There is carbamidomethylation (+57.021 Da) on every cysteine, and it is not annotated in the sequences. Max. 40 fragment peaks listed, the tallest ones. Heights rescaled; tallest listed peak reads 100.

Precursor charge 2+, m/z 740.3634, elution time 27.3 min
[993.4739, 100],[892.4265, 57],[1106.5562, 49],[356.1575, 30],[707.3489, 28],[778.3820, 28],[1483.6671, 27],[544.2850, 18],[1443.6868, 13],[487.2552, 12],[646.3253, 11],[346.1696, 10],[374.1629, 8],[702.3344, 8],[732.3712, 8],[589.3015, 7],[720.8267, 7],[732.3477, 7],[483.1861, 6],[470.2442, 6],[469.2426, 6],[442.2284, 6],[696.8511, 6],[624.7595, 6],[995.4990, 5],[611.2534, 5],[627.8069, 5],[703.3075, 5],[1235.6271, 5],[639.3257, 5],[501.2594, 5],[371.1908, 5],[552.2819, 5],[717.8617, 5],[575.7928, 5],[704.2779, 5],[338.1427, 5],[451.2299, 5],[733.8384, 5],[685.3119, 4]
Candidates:
  STGGAITNAYTNGPR | very strong
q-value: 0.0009
Protein match: SusC-like TonB-dependent receptor (Fjoh_0403, A5FMY7)
Location: 982-996
Neutral mass: 1478.712 Da
Peptide ends: one end was not made by the enzyme
Residues whose order the peaks leave open: T11-R15
Labelled peaks:
a5+	346.1696
b5-H2O+	356.1575
b5+	374.1629
b6-H2O+	469.2426
b6+	487.2552
y5+	544.2850
y11++	589.3015
y13++	646.3253
b8-NH3+	685.3119
y14++	696.8511
b8+	702.3344
y6+	707.3489
y7+	778.3820
y8+	892.4265
y9+	993.4739
y10+	1106.5562

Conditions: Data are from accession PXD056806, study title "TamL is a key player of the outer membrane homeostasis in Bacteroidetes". The biological source of the sample is Flavobacterium johnsoniae. Sample details: medium: CYE medium. Proteolysis: trypsin. Measured on timsTOF Pro.